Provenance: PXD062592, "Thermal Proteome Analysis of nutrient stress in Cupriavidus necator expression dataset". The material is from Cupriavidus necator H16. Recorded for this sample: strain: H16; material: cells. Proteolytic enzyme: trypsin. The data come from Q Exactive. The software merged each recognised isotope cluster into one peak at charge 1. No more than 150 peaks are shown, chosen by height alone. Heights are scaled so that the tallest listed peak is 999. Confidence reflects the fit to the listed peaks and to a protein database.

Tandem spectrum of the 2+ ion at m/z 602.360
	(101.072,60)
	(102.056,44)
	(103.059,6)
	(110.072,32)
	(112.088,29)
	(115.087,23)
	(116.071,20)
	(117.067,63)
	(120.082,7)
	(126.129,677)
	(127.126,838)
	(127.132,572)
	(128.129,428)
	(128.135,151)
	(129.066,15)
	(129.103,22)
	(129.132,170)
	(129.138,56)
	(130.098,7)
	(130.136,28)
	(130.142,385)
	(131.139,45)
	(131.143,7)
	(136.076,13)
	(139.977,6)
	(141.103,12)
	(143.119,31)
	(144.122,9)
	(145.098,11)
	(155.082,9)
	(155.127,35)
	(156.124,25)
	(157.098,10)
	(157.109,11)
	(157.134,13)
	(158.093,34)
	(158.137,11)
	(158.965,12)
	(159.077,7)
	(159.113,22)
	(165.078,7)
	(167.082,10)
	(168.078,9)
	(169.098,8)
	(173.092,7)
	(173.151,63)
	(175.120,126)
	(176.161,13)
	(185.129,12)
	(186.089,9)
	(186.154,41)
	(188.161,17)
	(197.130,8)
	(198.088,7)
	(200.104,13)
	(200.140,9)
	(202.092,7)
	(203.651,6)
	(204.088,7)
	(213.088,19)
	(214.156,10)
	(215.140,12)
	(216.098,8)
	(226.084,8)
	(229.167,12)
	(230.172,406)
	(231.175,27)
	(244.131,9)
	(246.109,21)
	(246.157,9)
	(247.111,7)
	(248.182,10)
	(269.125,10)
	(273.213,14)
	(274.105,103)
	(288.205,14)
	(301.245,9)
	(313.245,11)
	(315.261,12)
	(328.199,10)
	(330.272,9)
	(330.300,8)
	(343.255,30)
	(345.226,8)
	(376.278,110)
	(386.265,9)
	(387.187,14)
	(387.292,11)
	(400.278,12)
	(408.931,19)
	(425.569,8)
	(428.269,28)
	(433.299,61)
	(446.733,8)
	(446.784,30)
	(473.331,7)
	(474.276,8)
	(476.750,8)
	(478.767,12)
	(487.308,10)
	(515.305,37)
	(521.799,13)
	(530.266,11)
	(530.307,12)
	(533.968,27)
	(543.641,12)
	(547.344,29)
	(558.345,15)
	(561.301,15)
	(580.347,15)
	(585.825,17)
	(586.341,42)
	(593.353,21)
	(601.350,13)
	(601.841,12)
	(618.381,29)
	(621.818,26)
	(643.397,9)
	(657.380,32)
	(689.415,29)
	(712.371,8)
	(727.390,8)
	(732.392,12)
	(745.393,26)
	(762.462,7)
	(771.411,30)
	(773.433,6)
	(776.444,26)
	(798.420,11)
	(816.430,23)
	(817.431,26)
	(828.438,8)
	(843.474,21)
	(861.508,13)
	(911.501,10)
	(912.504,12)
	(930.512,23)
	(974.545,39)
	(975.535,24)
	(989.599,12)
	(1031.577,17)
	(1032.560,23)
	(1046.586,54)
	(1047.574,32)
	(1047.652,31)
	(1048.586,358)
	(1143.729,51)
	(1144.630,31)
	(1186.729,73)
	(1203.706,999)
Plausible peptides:
- [TMT6plex]-PTSAANGK[TMT6plex]	85%
- another sequence or form	15%
PTMs: a TMT 6/10/11-plex tag on the N-terminus and a TMT 6/10/11-plex tag on K8
Calculated mass: 1202.7025 Da
Bond coverage: 6 of 7
Neutral mass: 1202.705 Da
Fragment ions: reporter (126.13); reporter (127.13); reporter (127.13); reporter (128.13); reporter (128.14); reporter (129.13); reporter (129.14); reporter (130.14); reporter (130.14); reporter (131.14); reporter (131.14); cleaved tag (230.17); cleaved tag isotope (231.18); y1 (376.28); a2 (400.28); b2 (428.27); y2 (433.30); a3 (487.31); b3 (515.31); y3 (547.34); a4 (558.35); b4 (586.34); parent-H2O++ (593.35); y4 (618.38); b5 (657.38); y5 (689.42); y6 (776.44); b7 (828.44)